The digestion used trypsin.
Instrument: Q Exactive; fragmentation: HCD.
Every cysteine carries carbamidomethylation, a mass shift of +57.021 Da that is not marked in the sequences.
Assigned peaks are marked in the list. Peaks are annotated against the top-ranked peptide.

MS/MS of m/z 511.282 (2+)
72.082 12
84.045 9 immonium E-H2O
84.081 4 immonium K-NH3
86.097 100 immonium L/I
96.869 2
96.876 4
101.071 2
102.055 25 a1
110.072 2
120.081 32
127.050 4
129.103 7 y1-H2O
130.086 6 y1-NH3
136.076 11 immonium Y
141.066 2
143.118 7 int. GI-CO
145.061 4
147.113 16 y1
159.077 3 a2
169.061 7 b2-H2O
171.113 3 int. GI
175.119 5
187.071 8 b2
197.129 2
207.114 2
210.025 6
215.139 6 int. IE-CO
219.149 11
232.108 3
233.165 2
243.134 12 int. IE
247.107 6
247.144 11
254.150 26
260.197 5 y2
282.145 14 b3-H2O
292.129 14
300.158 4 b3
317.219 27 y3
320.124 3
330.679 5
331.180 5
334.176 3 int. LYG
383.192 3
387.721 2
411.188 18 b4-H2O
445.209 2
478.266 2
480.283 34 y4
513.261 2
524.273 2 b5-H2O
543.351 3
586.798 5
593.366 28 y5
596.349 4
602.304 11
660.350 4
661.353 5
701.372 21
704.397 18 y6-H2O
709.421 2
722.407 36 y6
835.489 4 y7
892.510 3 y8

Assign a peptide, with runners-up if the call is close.
EGIELYGLK
Posterior probability: 99%

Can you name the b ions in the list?
b2 and b3.